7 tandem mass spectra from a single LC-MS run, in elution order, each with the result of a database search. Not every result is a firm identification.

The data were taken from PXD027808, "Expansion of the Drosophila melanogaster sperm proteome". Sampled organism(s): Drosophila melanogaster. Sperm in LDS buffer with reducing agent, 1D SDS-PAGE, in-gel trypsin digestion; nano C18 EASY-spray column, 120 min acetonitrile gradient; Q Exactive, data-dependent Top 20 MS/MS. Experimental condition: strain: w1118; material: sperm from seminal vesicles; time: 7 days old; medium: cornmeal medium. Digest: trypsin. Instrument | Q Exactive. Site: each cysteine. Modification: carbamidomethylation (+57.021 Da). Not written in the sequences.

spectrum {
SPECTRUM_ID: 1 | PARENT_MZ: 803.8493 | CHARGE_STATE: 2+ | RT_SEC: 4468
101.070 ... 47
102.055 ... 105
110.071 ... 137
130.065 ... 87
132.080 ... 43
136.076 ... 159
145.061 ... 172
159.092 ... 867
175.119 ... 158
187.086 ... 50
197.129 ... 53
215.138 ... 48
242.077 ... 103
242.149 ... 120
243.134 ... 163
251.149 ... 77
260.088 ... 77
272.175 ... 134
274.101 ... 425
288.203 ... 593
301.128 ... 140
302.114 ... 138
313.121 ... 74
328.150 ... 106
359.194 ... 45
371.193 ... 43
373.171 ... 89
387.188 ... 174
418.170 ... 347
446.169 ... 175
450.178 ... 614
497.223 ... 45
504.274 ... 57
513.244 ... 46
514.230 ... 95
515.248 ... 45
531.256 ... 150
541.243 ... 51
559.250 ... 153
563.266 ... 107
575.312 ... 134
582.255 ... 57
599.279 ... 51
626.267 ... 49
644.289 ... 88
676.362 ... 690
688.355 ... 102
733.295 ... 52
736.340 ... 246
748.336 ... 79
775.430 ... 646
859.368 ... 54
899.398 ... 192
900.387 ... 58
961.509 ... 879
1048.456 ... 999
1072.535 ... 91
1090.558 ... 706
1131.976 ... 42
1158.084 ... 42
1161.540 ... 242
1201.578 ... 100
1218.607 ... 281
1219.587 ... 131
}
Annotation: {"313.121": "y2 +YM", "450.178": "y3 +H", "563.266": "y4 +I", "748.336": "y6 +NA", "1048.456": "y9 +GDQ", "1161.540": "y10 +L", "145.061": "b2 +GS", "260.088": "b3 +D", "446.169": "b4 +W", "559.250": "b5 +L", "859.368": "b8 +GDQ", "242.077": "b3-H2O", "541.243": "b5-H2O", "418.170": "a4", "531.256": "a5", "101.070": "immonium Q", "110.071": "immonium H", "136.076": "immonium Y", "159.092": "immonium W"}
Sequences that fit:
1. GSDWLGDQNAIHYM (prob. 0.99)

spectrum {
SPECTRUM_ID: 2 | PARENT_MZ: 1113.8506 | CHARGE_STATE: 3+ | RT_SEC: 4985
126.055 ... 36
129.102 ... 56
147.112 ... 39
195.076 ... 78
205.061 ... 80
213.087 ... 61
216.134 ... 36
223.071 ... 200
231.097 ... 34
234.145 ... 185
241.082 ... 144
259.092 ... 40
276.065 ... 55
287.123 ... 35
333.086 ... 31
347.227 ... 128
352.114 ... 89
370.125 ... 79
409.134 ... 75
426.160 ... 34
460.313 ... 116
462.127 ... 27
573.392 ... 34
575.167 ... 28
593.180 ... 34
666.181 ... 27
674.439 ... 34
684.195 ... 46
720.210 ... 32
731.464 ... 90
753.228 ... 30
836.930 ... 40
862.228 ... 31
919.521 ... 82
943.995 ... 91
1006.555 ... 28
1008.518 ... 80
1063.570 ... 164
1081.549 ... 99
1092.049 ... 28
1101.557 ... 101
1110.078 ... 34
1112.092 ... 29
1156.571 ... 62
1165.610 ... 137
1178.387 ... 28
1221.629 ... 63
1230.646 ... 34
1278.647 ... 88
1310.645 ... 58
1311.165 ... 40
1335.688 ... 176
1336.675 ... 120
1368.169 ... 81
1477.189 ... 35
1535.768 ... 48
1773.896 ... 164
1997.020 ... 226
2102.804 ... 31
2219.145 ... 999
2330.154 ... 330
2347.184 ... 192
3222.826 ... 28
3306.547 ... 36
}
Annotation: {"147.112": "y1 +K", "234.145": "y2 +S", "347.227": "y3 +I", "460.313": "y4 +L", "573.392": "y5 +L", "674.439": "y6 +T", "731.464": "y7 +G", "919.521": "y9 +GM", "1006.555": "y10 +S", "1063.570": "y11 +G", "1221.629": "y13 +GT", "1278.647": "y14 +G", "1335.688": "y15 +G", "836.930": "y18^2 +HSL", "1773.896": "y19 +T", "943.995": "y20^2 +L", "1081.549": "y22^2 +FQ", "2219.145": "y23 +G", "1110.078": "y23^2", "2347.184": "y24 +Q", "1230.646": "y25^2 +L", "1310.645": "y26^2 +C", "1368.169": "y27^2 +D", "259.092": "b2 +[Acetyl]-ES", "720.210": "b6", "1178.387": "b10", "129.102": "y1-H2O", "216.134": "y2-H2O", "1997.020": "y21-H2O", "1101.557": "y23-NH3^2", "2330.154": "y24-NH3", "1165.610": "y24-NH3^2", "241.082": "b2-H2O", "370.125": "b3-H2O", "862.228": "b7-H2O", "231.097": "a2", "276.065": "int. CD", "333.086": "int. GCD", "462.127": "int. EGCD"}
Sequences that fit:
1. [Acetyl]-ESEGCDCLQGFQLTHSLGGGTGSGMGTLLISK (prob. 0.80)

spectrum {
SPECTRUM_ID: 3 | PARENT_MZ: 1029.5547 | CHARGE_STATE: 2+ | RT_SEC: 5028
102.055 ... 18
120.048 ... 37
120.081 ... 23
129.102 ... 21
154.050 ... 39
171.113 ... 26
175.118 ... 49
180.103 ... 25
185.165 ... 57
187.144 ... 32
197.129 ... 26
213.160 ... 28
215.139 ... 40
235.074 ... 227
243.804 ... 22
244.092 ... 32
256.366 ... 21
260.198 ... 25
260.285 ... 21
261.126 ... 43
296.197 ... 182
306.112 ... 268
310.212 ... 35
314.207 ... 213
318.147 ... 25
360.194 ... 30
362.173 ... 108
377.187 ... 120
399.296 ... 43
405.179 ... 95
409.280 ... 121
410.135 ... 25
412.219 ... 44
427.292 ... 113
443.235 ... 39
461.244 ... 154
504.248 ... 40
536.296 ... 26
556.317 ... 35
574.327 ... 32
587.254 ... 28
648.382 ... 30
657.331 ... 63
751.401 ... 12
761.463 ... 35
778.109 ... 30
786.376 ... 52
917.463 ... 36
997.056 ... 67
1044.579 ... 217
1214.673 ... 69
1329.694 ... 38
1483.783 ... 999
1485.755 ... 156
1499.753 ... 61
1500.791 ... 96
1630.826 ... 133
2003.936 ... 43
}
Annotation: {"260.198": "y2 +IK", "648.382": "y6", "761.463": "y7 +I", "1044.579": "y10 +GPE", "1214.673": "y12 +GI", "1329.694": "y13 +D", "1483.783": "y15 +PG", "1630.826": "y16 +M[Oxidation]", "213.160": "b2 +VI", "314.207": "b3 +T", "427.292": "b4 +L", "574.327": "b5 +M[Oxidation]", "129.102": "y1-H2O", "296.197": "b3-H2O", "409.280": "b4-H2O", "556.317": "b5-H2O", "185.165": "a2", "399.296": "a4", "997.056": "precursor-CH4SO^2", "171.113": "int. GI", "187.144": "int. IT-CO", "197.129": "int. IT-H2O", "215.139": "int. IT", "261.126": "int. LM[Oxidation]", "362.173": "int. TLM[Oxidation]", "102.055": "immonium E"}
Sequences that fit:
1. VITLM[Oxidation]PGDGIGPEISMAVIK with an M+1 precursor (prob. 0.99)

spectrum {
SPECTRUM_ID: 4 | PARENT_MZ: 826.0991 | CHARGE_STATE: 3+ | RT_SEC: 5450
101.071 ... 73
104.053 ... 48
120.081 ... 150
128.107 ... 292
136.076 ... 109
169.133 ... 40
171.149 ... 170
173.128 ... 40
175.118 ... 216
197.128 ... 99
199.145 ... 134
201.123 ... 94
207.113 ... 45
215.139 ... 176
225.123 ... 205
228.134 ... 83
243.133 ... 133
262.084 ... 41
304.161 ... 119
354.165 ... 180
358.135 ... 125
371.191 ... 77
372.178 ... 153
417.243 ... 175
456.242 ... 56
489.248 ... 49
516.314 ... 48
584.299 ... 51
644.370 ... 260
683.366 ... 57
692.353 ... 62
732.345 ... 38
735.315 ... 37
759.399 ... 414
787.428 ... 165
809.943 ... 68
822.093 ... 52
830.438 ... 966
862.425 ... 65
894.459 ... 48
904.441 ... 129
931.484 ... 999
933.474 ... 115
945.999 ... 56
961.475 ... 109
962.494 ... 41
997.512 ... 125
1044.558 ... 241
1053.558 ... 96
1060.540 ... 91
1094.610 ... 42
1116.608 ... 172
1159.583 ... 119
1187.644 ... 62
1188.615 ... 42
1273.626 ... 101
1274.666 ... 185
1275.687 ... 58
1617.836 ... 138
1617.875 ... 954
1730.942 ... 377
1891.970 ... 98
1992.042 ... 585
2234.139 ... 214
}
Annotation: {"175.118": "y1 +R", "1116.608": "y10", "1187.644": "y11 +A", "1274.666": "y12 +S", "1617.875": "y15 +PFV", "1730.942": "y16 +L", "945.999": "y17^2 +C", "1992.042": "y18 +T", "2234.139": "y20 +EL", "243.133": "b2 +[Acetyl]-IS", "372.178": "b3 +E", "1044.558": "y19-NH3^2", "225.123": "b2-H2O", "354.165": "b3-H2O", "128.107": "a1", "215.139": "a2", "262.084": "int. TC", "120.081": "immonium F"}
Sequences that fit:
1. [Acetyl]-ISELTCLPFVSAPNKFEALAAR (prob. 0.35)

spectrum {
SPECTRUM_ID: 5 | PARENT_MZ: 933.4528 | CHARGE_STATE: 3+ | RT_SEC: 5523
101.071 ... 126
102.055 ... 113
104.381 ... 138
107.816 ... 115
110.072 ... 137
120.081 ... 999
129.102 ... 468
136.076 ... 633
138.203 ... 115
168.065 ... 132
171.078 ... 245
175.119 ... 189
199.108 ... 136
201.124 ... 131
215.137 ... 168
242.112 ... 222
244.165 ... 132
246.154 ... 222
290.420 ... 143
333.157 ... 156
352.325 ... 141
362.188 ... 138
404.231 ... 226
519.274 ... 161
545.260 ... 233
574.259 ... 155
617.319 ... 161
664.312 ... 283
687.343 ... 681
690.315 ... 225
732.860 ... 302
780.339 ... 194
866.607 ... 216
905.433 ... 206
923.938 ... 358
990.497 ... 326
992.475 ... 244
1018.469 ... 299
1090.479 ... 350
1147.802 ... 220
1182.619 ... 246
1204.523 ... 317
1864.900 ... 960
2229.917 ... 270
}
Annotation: {"404.231": "y3 +WAK", "545.260": "y11^2", "171.078": "b2 +[Delta:H(2)C(2)]-SG", "242.112": "b3 +A", "574.259": "b6 +FGQ", "687.343": "b7 +I", "990.497": "b9 +FR", "129.102": "y1-H2O", "201.124": "y2-NH3", "732.860": "y14-H2O^2", "333.157": "int. FGQ", "101.071": "immonium Q", "120.081": "immonium F"}
Sequences that fit:
1. [Delta:H(2)C(2)]-SGAFGQIFRPDNFVFGQSGAGNNWAK (prob. 0.20)
2. SGPFGQIFRPDNFVFGQSGAGNNWAK (prob. 0.20)
More than one sequence is compatible with the scan.

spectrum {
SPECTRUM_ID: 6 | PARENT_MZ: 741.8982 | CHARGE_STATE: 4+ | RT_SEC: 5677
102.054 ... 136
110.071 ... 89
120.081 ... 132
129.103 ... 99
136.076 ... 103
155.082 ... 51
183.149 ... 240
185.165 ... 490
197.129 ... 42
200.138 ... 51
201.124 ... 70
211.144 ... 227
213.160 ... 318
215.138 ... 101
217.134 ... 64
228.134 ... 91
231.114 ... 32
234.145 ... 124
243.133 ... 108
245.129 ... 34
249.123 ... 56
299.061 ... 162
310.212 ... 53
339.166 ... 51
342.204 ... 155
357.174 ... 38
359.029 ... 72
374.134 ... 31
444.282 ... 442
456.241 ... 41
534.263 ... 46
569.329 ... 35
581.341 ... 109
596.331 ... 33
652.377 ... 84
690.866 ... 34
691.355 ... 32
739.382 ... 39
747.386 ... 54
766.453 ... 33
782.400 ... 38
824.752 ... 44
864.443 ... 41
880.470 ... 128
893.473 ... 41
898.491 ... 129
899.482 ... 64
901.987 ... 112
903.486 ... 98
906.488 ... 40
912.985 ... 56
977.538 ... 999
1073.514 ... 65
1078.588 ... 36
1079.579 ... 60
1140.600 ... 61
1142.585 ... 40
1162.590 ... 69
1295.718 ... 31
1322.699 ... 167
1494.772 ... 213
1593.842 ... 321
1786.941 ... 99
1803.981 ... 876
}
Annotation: {"234.145": "y2 +SK", "444.282": "y4 +PI", "581.341": "y5 +H", "652.377": "y6 +A", "977.538": "y9 +PDL", "1078.588": "y10 +T", "1322.699": "y12 +PF", "747.386": "y14^2 +NG", "901.987": "y17^2 +PLV", "213.160": "b2 +VI", "342.204": "b3 +E", "569.329": "b5 +IN", "898.491": "b8 +LDT", "1162.590": "b10 +LE[Cation:Na]", "129.103": "y1-H2O", "893.473": "y17-NH3^2", "880.470": "b8-H2O", "185.165": "a2", "155.082": "int. GP", "183.149": "int. PL-CO", "197.129": "int. TL-H2O", "200.138": "int. IN-CO", "201.124": "int. IS", "211.144": "int. PL", "215.138": "int. TL", "217.134": "int. PF-CO", "228.134": "int. IN", "231.114": "int. FT-H2O", "243.133": "int. IE", "245.129": "int. PF", "249.123": "int. FT", "310.212": "int. PLV", "339.166": "int. EIN-H2O", "357.174": "int. EIN", "534.263": "int. PDLAH", "102.054": "immonium E", "110.071": "immonium H", "120.081": "immonium F"}
Sequences that fit:
1. VIEINLDTLEPLVNGPFTPDLAHPISK with a sodium ion in place of a proton (+21.982 Da) (unlocalised) (prob. 0.90)

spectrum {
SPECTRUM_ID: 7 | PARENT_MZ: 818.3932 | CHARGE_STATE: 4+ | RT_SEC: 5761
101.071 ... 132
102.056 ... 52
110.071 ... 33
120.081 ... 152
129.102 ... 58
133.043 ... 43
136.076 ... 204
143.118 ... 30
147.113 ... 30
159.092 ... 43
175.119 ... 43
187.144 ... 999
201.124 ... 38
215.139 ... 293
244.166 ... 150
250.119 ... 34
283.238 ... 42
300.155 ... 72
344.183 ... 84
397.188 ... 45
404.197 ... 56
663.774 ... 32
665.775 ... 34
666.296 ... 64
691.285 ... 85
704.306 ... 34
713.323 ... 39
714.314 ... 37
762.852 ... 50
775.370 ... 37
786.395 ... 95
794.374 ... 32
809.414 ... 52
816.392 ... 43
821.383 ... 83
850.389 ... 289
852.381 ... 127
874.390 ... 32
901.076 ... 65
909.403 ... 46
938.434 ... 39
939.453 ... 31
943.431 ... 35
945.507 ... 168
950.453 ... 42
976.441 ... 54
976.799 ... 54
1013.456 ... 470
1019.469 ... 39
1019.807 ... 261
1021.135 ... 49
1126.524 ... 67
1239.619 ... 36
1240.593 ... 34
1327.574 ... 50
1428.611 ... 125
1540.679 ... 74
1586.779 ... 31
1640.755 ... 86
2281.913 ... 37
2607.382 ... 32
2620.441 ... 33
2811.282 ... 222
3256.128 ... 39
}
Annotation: {"147.113": "y1 +K", "244.166": "y2 +P", "404.197": "y3 +C", "397.188": "y6^2 +QNF", "850.389": "y7 +G", "1013.456": "y8 +Y", "1126.524": "y9 +L", "1239.619": "y10 +L", "816.392": "y14^2", "775.370": "y20^3", "943.431": "y24^3", "1019.469": "y26^3 +EV", "215.139": "b2 +TI", "344.183": "b3 +E", "714.314": "b12^2", "1540.679": "b13 +L", "129.102": "y1-H2O", "2811.282": "y24-NH3", "713.323": "b6-H2O", "187.144": "a2", "101.071": "immonium Q", "102.056": "immonium E", "110.071": "immonium H", "120.081": "immonium F", "133.043": "immonium C(cam)", "136.076": "immonium Y"}
Sequences that fit:
1. TIEVQCTDHEDVLVLADALLYGQNFCPK with a sodium ion in place of a proton (+21.982 Da) (unlocalised) (prob. 0.90)